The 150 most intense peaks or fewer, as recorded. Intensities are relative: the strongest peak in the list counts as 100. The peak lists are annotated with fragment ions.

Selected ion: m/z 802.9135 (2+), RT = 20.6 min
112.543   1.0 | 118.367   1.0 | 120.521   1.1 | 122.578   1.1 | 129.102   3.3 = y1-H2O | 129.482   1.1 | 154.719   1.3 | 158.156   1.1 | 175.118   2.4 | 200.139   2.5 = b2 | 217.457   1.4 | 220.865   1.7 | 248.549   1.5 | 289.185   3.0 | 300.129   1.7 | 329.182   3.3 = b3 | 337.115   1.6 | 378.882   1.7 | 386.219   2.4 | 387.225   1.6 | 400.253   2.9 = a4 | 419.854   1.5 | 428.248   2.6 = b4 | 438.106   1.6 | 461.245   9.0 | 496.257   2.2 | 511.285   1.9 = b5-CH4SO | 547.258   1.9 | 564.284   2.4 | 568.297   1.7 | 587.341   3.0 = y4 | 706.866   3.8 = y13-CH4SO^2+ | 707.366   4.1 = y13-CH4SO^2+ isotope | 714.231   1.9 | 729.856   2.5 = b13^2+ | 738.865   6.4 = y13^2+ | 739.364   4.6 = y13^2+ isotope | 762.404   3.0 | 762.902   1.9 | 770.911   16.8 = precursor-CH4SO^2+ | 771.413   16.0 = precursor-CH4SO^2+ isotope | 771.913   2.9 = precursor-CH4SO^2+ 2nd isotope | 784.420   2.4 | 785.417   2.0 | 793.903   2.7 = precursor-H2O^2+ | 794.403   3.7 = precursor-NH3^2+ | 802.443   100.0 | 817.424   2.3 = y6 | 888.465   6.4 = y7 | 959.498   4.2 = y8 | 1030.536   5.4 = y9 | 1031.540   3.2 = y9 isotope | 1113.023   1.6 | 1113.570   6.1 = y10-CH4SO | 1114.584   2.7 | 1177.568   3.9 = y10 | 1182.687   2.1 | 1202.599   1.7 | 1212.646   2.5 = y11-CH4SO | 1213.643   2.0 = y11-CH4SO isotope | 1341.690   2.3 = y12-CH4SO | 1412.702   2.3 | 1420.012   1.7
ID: KAEVM[+15.9949]AAATEHFRK (99%)
Formula: C69H113N21O21S
Monoisotopic mass: 1603.8141 Da
Precursor error: -1.0 ppm
Backbone bonds with an ion: 10 of 13
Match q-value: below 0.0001
Observed mass: 1603.812 Da
Order taken from the database: T9-E10, H11-R13

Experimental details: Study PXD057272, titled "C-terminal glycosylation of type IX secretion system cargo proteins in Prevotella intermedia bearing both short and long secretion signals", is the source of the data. Species of origin: Prevotella intermedia ATCC 25611 = DSM 20706. Experimental condition: strain: ATCC 25611; medium: brain-heart infusion and tryptic soy broth with hemin, vitamin K and cysteine; time: 24 h growth. The proteins had been digested by trypsin. Source instrument: Orbitrap Fusion Lumos.